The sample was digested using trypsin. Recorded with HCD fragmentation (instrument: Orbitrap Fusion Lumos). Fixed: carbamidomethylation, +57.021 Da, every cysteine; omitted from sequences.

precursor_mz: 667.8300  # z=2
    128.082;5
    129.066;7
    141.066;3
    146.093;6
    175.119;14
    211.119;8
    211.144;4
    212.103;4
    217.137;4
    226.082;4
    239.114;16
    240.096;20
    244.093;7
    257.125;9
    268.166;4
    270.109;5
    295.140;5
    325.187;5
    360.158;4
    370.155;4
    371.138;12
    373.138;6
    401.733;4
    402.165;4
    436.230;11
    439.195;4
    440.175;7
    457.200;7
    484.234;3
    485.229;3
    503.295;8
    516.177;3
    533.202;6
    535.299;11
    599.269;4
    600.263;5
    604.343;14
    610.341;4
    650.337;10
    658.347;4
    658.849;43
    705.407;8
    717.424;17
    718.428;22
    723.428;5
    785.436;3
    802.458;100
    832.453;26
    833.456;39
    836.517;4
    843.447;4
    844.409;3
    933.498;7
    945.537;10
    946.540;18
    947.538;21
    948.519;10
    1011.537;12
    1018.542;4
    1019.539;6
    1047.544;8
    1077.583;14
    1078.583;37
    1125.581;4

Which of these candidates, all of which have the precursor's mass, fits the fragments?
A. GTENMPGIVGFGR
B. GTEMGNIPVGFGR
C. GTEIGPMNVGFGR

Selected: A, GTENMPGIVGFGR.

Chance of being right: 0.99
Interpreted peaks:
175.119	y1 +R
436.230	y4 +GFG
535.299	y5 +V
705.407	y7 +GI
802.458	y8 +P
401.733	y8++
933.498	y9 +M
1047.544	y10 +N
402.165	b4
533.202	b5 +M
785.436	y8-NH3
141.066	b2-H2O
270.109	b3-H2O
516.177	b5-NH3
268.166	PGI internal